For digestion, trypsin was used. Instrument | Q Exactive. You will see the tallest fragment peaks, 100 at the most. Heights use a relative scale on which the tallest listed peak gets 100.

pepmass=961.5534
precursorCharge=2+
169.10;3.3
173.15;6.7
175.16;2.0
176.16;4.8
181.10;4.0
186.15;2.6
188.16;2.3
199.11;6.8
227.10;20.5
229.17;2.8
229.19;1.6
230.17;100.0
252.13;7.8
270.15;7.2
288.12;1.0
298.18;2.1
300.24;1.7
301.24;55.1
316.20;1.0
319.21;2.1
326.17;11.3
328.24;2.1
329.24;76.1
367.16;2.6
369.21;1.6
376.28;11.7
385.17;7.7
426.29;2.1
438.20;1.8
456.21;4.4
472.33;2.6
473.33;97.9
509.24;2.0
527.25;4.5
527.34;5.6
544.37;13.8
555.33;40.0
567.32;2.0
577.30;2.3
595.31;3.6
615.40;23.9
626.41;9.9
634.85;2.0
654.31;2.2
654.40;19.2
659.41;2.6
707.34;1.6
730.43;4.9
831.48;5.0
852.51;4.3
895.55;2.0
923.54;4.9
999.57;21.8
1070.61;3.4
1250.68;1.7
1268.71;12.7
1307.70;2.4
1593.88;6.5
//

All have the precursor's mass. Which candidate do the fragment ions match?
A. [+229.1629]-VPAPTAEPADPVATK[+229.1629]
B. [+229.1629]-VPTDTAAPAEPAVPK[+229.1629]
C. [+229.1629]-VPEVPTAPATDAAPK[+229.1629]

Selected: C, [+229.1629]-VPEVPTAPATDAAPK[+229.1629].

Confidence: near certain, 99%
Identified fragments: 230.17 is tag ion, 473.33 is y(2), 329.24 is b(1), 301.24 is a(1), 555.33 is b(3), 615.40 is y(4), 999.57 is y(8), 227.10 is int(PE), 654.40 is b(4), 544.37 is y(3), 1268.71 is y(11), 376.28 is y(1), 326.17 is int(PEV), 626.41 is a(4), 252.13 is int(PTA-H2O), 385.17 is int(PATD), 270.15 is int(PTA), 199.11 is int(PT), 1593.88 is y(14), 527.34 is a(3), 831.48 is y(6), 923.54 is b(7), 730.43 is y(5), 527.25 is int(PATDAA), 456.21 is int(PATDA), 852.51 is b(6), 181.10 is int(PT-H2O), 595.31 is int(PEVPTA), 1070.61 is y(9), 169.10 is int(AP), 1307.70 is b(11), 298.18 is int(VPT), 426.29 is b(2), 634.85 is y(11)^2, 895.55 is a(7), 1250.68 is y(11)-H2O, 369.21 is int(VPTA), 288.12 is int(ATD)